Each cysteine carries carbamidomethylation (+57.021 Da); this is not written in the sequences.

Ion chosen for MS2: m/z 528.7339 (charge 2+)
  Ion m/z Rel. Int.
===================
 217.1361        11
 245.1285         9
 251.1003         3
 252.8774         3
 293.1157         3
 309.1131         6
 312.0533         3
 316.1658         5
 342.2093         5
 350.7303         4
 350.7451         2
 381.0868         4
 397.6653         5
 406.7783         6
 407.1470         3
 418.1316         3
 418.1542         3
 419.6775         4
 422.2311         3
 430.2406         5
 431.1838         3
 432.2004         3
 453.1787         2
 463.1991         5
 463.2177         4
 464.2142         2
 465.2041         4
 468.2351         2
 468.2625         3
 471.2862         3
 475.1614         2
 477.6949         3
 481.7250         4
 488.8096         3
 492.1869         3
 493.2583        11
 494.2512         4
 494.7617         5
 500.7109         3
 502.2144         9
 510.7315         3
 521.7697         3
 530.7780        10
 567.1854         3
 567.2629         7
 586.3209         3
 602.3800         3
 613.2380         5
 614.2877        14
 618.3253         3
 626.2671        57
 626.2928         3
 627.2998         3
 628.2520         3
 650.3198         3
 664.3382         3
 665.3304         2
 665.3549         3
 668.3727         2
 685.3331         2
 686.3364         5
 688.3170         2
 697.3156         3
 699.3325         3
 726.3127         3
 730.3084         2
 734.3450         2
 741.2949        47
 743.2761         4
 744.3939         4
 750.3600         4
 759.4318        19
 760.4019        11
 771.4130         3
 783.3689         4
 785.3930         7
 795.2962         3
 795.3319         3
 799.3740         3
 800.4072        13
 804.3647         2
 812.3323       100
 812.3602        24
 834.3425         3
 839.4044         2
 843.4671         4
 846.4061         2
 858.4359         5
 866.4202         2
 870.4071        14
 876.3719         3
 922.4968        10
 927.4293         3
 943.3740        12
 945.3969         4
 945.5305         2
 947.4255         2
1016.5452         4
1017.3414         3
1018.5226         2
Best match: LMADYGCAR (near certain, 99%)
Modifications: only the fixed ones
Error: +0.4 ppm
Bond coverage: 5 of 8
Protein: Histidine utilization repressor (CCNA_01013, A0A0H3C748)
Position in protein: 34-42
Protein's organism: Caulobacter vibrioides
Observed mass: 1055.453 Da
Order not shown by the fragments: G6-R9
Fragment annotation:
a2 217.1361
b2 245.1285
b3 316.1658
y7-H2O++ 397.6653
y4 463.1991
y5 626.2671
y6 741.2949
y7-NH3 795.2962
y7 812.3323
y8 943.3740

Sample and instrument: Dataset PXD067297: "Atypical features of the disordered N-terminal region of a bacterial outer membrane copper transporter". The biological source of the sample is Caulobacter vibrioides NA1000. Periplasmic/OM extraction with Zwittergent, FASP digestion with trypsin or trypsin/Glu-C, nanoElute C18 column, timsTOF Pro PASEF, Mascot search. Experimental condition: strain: NA1000; medium: PYE. The enzyme used for digestion was trypsin. Spectra were acquired on timsTOF Pro.